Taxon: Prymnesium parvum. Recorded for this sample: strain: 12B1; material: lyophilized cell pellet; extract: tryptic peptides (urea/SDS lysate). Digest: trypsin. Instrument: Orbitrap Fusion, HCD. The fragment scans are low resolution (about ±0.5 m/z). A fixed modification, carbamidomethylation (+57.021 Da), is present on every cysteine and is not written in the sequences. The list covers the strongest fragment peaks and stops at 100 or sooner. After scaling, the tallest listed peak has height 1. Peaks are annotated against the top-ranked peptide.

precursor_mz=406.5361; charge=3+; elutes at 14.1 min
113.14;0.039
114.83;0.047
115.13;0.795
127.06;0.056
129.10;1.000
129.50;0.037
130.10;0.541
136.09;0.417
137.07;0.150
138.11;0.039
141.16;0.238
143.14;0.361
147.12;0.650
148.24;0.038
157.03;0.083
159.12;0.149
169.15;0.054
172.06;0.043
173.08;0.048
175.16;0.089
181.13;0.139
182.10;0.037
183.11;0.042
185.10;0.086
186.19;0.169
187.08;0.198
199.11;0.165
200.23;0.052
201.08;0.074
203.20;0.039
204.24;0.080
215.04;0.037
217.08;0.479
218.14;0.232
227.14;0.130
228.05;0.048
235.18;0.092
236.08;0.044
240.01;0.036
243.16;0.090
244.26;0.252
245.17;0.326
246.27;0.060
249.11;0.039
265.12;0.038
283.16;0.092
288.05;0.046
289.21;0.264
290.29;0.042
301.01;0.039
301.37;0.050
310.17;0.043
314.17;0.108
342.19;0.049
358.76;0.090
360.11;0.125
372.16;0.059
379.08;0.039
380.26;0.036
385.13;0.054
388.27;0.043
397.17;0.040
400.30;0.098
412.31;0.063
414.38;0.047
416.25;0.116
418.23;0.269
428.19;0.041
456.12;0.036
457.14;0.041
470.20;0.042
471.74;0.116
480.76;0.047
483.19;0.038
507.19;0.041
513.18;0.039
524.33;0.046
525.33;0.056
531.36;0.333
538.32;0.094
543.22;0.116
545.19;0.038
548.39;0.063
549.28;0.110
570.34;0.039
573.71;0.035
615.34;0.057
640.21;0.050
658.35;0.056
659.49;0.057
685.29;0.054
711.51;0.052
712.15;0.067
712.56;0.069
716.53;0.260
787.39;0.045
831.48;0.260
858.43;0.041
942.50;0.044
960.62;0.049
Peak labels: 147.12 y1 +K; 218.14 y2 +A; 289.21 y3 +A; 418.23 y4 +E; 531.36 y5 +I; 659.49 y6 +K; 716.53 y7 +G; 358.76 y7++; 831.48 y8 +D; 416.25 y8++; 960.62 y9 +E; 480.76 y9++; 538.32 y10++ +D; 143.14 b2 +AA; 129.10 y1-H2O; 471.74 y9-H2O++; 115.13 a2
Peptide candidates:
  AADEDGKIEAAK	0.99
Mods: none
Molecular formula: C50H84N14O21
Bond coverage: 10 of 11
Protein's organism: Prymnesium parvum